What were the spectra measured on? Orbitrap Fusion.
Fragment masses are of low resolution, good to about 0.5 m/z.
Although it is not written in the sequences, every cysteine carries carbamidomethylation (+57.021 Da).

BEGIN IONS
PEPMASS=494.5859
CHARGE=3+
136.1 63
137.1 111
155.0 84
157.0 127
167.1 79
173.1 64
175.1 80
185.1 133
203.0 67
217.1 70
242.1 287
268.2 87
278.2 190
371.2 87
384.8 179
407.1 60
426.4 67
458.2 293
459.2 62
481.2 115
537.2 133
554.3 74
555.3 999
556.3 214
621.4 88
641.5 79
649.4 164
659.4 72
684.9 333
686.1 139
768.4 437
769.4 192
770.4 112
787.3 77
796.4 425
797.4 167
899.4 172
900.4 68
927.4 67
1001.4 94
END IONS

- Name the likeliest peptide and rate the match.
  {"LSNR(+10)PAFMPSEGR(+10)": 0.99}

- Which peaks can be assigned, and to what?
  m/z 185.1: y1+
m/z 242.1: y2+
m/z 371.2: y3+
m/z 458.2: y4+
m/z 555.3: y5+
m/z 278.2: y5++
m/z 1001.4: y9+
m/z 641.5: y11++
m/z 684.9: y12++
m/z 481.2: b4+
m/z 649.4: b6+
m/z 796.4: b7+
m/z 927.4: b8+
m/z 167.1: y1-H2O+
m/z 537.2: y5-H2O+
m/z 173.1: a2+
m/z 768.4: a7+
m/z 459.2: y4+ iso1
m/z 797.4: b7+ iso1